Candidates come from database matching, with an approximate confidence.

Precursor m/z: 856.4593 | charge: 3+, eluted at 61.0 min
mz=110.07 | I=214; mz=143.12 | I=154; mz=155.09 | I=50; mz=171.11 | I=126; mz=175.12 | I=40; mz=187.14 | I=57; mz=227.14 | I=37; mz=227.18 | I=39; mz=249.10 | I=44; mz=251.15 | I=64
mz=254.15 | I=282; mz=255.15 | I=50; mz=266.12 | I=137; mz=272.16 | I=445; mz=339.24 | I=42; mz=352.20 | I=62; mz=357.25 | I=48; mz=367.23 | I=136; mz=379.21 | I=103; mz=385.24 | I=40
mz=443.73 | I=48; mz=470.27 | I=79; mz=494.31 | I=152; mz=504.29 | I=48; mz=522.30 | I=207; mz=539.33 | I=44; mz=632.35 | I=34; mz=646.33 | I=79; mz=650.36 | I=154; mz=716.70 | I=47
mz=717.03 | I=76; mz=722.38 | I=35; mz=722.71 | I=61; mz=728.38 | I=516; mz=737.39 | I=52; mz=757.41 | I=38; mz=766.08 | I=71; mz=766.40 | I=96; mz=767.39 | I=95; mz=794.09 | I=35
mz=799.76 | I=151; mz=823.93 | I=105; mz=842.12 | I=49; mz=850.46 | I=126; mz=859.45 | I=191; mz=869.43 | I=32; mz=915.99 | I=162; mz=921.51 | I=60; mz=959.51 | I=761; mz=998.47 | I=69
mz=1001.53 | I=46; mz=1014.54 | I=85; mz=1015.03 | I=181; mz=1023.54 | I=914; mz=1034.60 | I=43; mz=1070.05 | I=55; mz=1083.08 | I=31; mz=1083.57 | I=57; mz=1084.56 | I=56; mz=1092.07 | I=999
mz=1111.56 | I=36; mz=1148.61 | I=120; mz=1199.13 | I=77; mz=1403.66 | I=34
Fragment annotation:
  110.07 H immonium
  143.12 a2
  171.11 b2
  175.12 y1
  227.18 int. II
  251.15 int. IH
  254.15 b3-18
  266.12 int. HQ
  272.16 b3
  352.20 int. TIH
  357.25 a4
  367.23 b4-18
  379.21 y6^2+
  385.24 b4
  443.73 y7^2+
  470.27 y4
  494.31 a5
  504.29 b5-18
  522.30 b5
  632.35 b6-18
  646.33 y10^2+
  650.36 b6
  737.39 b7
  757.41 y6
  767.39 y12^2+
  799.76 y20^3+
  823.93 y13^2+
  850.46 precursor-18^3+
  859.45 y14^2+
  869.43 y7-17
  915.99 y15^2+
  921.51 b9
  959.51 y16^2+
  998.47 y8-17
  1014.54 y17-18^2+
  1015.03 y17-17^2+
  1023.54 y17^2+
  1034.60 b10
  1092.07 y18^2+
  1111.56 y9-17
  1148.61 b20^2+
  1199.13 y20^2+
  1403.66 y11-17
Call: GITIHQSLAIIEYLEEMRPTPR
Assignment confidence: 99%
Theoretical neutral mass: 2566.3577 Da
Explained intensity: 82%
Organism: Homo sapiens
Neutral mass: 2566.356 Da
Residues whose order the peaks leave open: G1-I2, I11-E12, Y13-E15, M17-R18, P19-T20

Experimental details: The sample originates from Homo sapiens. The fragments were produced by HCD.